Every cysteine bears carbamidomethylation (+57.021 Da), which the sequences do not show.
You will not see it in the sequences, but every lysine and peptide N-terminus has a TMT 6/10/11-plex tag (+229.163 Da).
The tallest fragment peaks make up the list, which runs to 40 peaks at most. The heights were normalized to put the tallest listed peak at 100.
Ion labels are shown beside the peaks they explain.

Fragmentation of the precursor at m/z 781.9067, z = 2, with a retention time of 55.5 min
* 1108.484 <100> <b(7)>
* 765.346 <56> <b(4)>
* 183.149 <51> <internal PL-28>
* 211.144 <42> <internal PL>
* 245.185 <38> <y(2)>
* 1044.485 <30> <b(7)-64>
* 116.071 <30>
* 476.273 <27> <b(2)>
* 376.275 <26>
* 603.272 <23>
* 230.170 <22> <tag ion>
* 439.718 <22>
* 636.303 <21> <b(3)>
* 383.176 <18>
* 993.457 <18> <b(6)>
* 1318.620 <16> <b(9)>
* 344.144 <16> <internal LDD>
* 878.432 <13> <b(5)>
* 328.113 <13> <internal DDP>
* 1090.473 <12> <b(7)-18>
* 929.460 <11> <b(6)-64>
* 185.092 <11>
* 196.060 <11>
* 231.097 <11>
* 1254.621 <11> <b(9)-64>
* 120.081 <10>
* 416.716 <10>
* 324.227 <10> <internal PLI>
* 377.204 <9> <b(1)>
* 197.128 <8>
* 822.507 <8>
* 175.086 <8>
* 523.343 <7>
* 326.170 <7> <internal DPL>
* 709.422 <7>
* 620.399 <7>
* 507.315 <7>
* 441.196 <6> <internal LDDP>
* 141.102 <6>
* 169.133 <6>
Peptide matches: {"M(ox)VCELDDPLIL": "almost certain, 99%"}
Formula: C65[13C]4H116N13[15N]O22S2 | Precursor mass error: +3.4 ppm | Explained intensity: 69% | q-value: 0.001 | From protein: Chaperonin GroEL (groL, A0A6P1ZMB9) | Residues: 210-220 | Taxon: Oceanidesulfovibrio marinus | Peptide ends: one end was not made by the enzyme | Residues whose order the peaks leave open: P8-L9

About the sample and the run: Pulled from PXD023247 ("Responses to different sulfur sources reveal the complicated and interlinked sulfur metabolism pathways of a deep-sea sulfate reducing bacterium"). The specimen is from Oceanidesulfovibrio marinus. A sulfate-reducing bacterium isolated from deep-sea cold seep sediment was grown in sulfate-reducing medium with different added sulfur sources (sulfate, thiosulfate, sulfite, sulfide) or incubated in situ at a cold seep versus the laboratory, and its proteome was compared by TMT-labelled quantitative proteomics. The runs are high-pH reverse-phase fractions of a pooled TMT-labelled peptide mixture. The sample: run type: fraction series; strain: CS1; material: cells. The peptides come from proteins digested with trypsin. Instrument: Q Exactive Plus; fragmentation: HCD.